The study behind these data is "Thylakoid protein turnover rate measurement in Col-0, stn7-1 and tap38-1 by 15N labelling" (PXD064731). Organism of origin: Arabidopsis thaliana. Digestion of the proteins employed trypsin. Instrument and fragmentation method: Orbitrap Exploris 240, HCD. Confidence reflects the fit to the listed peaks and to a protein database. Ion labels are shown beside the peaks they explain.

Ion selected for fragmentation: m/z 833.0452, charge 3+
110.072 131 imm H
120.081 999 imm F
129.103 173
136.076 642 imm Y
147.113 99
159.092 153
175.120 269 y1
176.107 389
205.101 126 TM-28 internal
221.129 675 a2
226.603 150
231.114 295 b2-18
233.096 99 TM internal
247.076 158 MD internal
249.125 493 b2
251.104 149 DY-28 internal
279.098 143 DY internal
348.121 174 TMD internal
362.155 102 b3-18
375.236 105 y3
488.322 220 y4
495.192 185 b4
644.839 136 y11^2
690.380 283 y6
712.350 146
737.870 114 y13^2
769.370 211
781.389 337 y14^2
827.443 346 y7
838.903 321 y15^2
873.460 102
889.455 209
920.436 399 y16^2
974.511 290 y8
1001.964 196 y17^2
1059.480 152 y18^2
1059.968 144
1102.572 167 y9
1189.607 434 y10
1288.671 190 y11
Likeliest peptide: FTMDYYDSGEVSQFHSDLSLR
Probability: 99%
Modified residues: none | Formula: C110H157N27O38S | Monoisotopic mass: 2496.0904 Da | Intensity explained: 82% | Bond coverage: 16 of 20 | Observed mass: 2496.114 Da | Order not fixed by the main ion series: F1-T2, G9-E10, S16-D17, S19-L20